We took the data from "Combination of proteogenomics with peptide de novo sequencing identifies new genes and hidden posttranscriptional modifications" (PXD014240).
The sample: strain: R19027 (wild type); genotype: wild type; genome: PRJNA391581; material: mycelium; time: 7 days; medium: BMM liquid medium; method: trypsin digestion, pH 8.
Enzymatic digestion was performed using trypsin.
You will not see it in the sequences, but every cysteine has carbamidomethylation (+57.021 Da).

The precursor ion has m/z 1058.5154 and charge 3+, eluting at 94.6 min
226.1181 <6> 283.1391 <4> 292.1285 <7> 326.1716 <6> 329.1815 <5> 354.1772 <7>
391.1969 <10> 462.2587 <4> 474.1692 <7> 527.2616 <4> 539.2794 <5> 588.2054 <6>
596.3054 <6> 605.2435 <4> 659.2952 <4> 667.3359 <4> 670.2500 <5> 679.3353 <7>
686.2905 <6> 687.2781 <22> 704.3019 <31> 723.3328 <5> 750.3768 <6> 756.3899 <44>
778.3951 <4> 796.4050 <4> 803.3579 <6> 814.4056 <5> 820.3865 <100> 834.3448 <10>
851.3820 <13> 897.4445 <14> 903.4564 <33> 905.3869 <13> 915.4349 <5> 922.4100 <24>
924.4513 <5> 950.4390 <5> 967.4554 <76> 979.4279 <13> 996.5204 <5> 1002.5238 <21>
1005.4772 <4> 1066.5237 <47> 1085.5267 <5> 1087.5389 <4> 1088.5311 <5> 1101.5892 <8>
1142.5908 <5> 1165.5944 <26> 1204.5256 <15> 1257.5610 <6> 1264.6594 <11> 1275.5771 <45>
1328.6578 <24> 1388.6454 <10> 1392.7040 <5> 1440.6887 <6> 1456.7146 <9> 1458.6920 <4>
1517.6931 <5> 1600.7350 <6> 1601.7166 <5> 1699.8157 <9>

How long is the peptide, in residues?
Residue count: 29.

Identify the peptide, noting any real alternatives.
AGTNM[+15.9949]NVFAGPQALETVQYVVFPNM[+15.9949]DSLK
Estimated probability: 0.99

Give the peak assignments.
462.2587 = y(4), 723.3328 = y(6), 820.3865 = y(7), 967.4554 = y(8), 1066.5237 = y(9), 1165.5944 = y(10), 1328.6578 = y(11), 1456.7146 = y(12), 778.3951 = y(13)++, 704.3019 = b(7), 851.3820 = b(8), 922.4100 = b(9), 979.4279 = b(10), 1275.5771 = b(13), 1517.6931 = b(15), 756.3899 = y(7)-CH4SO, 803.3579 = y(7)-NH3, 903.4564 = y(8)-CH4SO, 950.4390 = y(8)-NH3, 1002.5238 = y(9)-CH4SO, 1101.5892 = y(10)-CH4SO, 1264.6594 = y(11)-CH4SO, 474.1692 = b(5)-NH3, 588.2054 = b(6)-NH3, 686.2905 = b(7)-H2O, 687.2781 = b(7)-NH3, 834.3448 = b(8)-NH3, 905.3869 = b(9)-NH3, 915.4349 = b(10)-CH4SO, 1257.5610 = b(13)-H2O, 1600.7350 = b(16)-H2O, 1601.7166 = b(16)-NH3, 1699.8157 = b(17)-H2O, 226.1181 = int. PQ, 283.1391 = int. GPQ, 292.1285 = int. QY, 329.1815 = int. TVQ, 354.1772 = int. AGPQ, 391.1969 = int. VQY, 539.2794 = int. PQALE

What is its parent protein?
DUF1760-domain-containing protein (SMACR_06706, A0A8S8ZS71), residues 532 to 560.

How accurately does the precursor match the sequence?
The computed m/z is 1058.5143; the error is therefore +1.1 ppm.